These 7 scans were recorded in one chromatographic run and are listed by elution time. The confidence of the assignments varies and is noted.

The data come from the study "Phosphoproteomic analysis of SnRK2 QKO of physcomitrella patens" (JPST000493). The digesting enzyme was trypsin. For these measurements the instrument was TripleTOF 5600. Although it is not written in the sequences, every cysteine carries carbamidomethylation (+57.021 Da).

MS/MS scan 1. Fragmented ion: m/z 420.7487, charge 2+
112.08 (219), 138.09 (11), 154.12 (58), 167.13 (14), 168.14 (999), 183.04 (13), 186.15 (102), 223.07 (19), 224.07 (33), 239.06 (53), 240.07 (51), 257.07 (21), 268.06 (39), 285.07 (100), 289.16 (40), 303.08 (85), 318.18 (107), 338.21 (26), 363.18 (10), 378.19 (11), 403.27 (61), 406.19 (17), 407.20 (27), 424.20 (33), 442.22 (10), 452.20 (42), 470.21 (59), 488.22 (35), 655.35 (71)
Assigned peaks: nothing assigned
Candidates, best first: none found
Observed mass: 839.483 Da

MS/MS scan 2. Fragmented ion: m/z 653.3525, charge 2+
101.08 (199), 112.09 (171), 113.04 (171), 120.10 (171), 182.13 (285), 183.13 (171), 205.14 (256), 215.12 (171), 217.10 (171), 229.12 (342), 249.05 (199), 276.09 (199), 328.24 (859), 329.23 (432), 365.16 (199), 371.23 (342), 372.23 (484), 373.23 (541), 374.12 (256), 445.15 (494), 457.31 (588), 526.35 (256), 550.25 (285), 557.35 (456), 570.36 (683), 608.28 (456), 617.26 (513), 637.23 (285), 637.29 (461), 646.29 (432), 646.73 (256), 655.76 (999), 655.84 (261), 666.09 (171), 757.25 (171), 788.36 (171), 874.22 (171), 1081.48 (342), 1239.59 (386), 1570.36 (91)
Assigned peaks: nothing assigned
Candidates, best first: no peptide assigned
Observed mass: 1304.690 Da

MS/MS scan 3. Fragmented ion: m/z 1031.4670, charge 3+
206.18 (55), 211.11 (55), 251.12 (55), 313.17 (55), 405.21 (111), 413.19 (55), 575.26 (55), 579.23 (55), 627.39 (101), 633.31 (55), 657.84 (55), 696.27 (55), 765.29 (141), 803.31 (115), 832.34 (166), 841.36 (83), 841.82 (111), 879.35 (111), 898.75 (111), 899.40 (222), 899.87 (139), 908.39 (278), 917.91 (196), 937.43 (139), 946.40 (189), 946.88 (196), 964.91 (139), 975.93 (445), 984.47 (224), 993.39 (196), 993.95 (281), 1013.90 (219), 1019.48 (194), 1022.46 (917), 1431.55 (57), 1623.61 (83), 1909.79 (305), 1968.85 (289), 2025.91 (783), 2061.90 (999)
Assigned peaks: nothing assigned
Candidates, best first: no peptide assigned
Observed mass: 3091.379 Da

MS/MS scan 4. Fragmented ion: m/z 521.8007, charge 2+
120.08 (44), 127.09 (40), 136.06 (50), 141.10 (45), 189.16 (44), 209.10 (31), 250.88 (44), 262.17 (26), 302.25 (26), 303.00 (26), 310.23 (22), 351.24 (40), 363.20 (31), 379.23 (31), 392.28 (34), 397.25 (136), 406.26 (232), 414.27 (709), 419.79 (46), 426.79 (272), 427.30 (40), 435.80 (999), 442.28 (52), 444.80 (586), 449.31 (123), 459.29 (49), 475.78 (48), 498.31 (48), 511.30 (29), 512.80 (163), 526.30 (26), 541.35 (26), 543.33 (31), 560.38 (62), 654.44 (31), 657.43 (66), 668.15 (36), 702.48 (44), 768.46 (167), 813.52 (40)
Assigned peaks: nothing assigned
Candidates, best first: not identified
Observed mass: 1041.587 Da

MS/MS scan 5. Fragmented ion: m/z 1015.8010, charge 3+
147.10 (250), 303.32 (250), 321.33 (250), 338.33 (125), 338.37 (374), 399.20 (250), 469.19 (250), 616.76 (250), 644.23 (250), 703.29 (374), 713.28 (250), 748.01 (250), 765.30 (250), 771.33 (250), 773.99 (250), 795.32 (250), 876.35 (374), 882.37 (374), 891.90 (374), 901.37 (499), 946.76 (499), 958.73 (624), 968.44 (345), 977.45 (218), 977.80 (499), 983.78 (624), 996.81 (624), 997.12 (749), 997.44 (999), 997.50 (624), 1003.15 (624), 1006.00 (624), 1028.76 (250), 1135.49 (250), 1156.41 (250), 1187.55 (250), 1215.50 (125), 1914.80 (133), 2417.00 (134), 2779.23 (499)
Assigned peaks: nothing assigned
Candidates, best first: no reliable match
Observed mass: 3044.381 Da

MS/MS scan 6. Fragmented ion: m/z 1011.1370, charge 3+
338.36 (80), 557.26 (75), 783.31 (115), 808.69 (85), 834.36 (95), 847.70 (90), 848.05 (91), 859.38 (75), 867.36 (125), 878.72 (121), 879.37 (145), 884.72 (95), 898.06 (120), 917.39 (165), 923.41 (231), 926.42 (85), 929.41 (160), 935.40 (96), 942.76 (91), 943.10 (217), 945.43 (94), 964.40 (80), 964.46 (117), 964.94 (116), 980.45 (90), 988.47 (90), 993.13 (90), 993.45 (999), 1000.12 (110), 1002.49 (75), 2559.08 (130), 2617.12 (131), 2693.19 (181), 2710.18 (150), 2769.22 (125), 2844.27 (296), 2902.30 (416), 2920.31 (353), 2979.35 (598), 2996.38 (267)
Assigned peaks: nothing assigned
Candidates, best first: unidentified
Observed mass: 3030.389 Da

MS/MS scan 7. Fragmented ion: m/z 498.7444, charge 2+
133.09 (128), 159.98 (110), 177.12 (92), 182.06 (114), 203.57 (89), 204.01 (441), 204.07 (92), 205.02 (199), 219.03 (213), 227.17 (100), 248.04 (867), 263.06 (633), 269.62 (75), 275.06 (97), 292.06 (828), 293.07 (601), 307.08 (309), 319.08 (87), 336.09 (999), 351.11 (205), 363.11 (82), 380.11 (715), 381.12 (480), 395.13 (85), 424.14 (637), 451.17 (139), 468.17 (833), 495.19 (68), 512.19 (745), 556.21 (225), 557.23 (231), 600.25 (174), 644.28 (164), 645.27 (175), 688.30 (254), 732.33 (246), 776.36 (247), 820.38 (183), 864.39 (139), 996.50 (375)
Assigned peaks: nothing assigned
Candidates, best first: no reliable match
Observed mass: 995.474 Da